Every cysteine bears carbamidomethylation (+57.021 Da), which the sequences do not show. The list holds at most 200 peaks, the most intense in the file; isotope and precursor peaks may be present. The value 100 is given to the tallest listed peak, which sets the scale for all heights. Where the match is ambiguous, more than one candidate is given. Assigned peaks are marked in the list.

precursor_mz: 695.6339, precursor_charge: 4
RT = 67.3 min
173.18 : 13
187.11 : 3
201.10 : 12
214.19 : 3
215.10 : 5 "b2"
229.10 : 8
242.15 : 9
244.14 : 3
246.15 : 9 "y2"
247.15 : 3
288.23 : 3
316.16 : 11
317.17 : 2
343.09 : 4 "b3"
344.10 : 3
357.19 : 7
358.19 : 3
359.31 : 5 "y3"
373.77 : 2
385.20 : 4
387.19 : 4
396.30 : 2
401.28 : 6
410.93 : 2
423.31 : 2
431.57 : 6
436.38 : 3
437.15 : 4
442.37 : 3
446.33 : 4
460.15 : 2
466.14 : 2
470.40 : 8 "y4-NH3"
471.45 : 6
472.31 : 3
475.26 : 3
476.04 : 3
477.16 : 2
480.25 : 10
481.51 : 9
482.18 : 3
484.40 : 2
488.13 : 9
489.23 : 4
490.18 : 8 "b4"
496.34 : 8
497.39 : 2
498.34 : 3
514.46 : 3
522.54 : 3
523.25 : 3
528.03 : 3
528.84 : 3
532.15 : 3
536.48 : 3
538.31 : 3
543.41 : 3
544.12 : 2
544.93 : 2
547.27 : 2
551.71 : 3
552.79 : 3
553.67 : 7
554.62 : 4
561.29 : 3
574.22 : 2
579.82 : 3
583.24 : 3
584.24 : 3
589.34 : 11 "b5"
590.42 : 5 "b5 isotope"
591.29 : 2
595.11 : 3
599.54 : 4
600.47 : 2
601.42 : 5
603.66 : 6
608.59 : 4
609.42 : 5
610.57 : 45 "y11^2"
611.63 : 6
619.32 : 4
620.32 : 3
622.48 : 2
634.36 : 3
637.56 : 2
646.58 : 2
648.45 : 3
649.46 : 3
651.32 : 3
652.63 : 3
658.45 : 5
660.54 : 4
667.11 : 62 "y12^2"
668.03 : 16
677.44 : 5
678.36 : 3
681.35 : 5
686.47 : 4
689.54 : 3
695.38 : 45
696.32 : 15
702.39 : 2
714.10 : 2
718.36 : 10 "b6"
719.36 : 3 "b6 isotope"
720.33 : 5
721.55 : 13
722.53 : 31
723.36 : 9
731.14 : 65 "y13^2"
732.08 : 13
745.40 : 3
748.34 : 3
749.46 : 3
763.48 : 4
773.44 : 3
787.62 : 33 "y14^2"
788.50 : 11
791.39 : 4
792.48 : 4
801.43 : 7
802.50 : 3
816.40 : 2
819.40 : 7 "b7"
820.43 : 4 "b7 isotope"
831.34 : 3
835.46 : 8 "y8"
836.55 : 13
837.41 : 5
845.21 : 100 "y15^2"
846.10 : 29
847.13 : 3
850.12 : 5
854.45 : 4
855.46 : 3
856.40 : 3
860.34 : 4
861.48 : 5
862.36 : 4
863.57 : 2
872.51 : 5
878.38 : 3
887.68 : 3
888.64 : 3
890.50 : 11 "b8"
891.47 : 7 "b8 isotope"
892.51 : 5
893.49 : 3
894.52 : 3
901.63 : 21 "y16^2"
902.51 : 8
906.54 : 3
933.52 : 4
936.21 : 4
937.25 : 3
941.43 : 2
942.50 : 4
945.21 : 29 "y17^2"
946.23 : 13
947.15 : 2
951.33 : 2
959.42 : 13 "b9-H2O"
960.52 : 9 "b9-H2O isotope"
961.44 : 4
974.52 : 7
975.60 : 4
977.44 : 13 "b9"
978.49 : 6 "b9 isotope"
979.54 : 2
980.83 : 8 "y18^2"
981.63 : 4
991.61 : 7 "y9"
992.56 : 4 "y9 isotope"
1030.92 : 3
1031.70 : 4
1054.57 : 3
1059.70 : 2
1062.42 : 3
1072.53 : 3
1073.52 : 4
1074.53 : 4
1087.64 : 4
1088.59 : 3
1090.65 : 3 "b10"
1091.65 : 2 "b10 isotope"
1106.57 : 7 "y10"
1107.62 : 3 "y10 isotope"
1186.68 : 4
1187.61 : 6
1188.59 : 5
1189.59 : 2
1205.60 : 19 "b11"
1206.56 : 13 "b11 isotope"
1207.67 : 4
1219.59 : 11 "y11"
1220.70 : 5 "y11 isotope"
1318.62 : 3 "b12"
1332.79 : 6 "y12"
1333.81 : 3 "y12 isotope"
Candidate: VDKFVETASIDIQIIDRPGPPQIVK at M+1
Match confidence: 0.40
Next best: VDKFVETASIDIQ(+0.98)IIDRPGPPQIVK, probability 0.35
The 1 Da shift has two readings: isotope or deamidation.
Neutral mass: 2778.506 Da (M+1 peak)

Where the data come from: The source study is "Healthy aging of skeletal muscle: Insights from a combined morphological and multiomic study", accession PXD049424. Source organism: Homo sapiens. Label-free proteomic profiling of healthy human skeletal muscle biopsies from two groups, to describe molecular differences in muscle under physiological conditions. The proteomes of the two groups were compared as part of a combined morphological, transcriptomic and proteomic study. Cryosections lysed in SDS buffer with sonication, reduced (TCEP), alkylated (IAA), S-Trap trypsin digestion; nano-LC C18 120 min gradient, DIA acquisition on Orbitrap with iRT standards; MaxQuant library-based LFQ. Recorded for this sample: material: skeletal muscle biopsy; clinical group: healthy (no neuromuscular disorder); extract: whole tissue protein lysate, tryptic digest. Proteins were digested with trypsin. Data were collected with HCD fragmentation on Orbitrap Fusion Lumos. Fragments were measured at unit resolution, so match them within 0.5 m/z.